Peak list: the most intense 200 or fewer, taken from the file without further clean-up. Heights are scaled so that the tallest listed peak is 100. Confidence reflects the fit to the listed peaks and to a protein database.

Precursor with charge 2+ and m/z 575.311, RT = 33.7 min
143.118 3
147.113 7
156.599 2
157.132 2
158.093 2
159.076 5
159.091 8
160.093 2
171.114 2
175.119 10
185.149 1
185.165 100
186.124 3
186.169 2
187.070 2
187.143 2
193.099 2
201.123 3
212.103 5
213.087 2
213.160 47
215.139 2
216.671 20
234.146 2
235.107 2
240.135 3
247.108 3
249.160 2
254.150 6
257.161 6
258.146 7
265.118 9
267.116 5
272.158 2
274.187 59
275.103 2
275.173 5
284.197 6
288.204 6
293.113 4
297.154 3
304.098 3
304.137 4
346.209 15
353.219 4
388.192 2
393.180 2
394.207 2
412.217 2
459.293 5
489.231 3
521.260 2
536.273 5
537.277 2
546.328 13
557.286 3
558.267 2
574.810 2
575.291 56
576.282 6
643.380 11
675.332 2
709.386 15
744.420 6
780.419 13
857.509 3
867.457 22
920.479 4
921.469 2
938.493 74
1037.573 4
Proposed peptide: EYITPAQISK
Estimated probability: 90%
Modifications: none
Formula: C52H84N12O17
Theoretical neutral mass: 1148.6077 Da
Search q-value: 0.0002
Source protein: E3 UFM1-protein ligase 1 (UFL1, A1A4I9)
Residues: 55-64
Precursor neutral mass: 1148.607 Da
What each peak is: [(147.113, "y1"), (234.146, "y2"), (546.328, "y5"), (643.380, "y6"), (744.420, "y7"), (857.509, "y8"), (293.113, "b2"), (675.332, "b6"), (275.103, "b2-H2O"), (388.192, "b3-H2O"), (489.231, "b4-H2O"), (265.118, "a2")]

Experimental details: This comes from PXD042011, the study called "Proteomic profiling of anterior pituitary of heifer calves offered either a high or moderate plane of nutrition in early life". The sample derives from Bos taurus. Sample details: material: anterior pituitary; treatment: high plane of nutrition; time: 21 weeks of age. Enzyme used for proteolysis: trypsin. MS2 spectra: HCD, acquired on Q Exactive HF.